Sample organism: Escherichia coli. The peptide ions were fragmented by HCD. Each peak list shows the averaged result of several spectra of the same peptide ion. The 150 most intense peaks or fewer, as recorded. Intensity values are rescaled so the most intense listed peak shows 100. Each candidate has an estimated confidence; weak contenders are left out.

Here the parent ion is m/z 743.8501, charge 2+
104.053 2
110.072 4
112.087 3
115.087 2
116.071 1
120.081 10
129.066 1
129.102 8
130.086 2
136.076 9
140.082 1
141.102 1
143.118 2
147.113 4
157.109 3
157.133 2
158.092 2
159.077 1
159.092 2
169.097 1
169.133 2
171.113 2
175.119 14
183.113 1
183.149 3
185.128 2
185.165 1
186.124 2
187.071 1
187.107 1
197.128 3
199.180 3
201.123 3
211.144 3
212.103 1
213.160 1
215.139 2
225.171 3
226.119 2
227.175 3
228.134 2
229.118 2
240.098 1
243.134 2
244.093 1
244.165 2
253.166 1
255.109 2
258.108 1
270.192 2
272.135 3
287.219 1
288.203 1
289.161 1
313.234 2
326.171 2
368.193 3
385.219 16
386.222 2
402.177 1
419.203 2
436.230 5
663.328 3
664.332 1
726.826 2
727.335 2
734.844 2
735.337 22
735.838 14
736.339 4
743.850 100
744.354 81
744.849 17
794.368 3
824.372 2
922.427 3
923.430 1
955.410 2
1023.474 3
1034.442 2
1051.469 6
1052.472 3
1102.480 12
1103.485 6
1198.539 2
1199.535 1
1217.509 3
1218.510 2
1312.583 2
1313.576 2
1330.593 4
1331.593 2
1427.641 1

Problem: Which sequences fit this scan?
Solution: RLDFMMQEFNR
Probability correct: 99%

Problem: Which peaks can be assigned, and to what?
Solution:
743.850,precursor²⁺
744.354,precursor²⁺ iso1
735.337,precursor-NH3²⁺
744.849,precursor²⁺ iso2
385.219,b3
175.119,y1
735.838,precursor-NH3²⁺ iso1
1102.480,y8
120.081,imm. F
1103.485,y8 iso1
1051.469,b8
436.230,y3
736.339,precursor-NH3²⁺ iso2
1330.593,y10
1217.509,y9
663.328,b5
112.087,imm. R-NH3
272.135,y2-NH3
794.368,b6
157.109,y1-H2O
201.123,internal LD-CO
368.193,b3-NH3
922.427,b7
1052.472,b8 iso1
1023.474,a8
158.092,y1-NH3
1312.583,b10
1313.576,b10 iso1
386.222,b3 iso1
1331.593,y10 iso1
104.053,imm. M
955.410,y7
229.118,internal LD
1218.510,y9 iso1
824.372,y6
270.192,b2
734.844,precursor-H2O²⁺
1034.442,b8-NH3
1198.539,b9
419.203,y3-NH3
258.108,internal QE
240.098,internal QE-H2O
923.430,b7 iso1
664.332,b5 iso1
1199.535,b9 iso1
253.166,b2-NH3
289.161,y2

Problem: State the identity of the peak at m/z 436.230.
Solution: Ion y3 is the peak at m/z 436.230: the last 3 residues (FNR), charge 1+.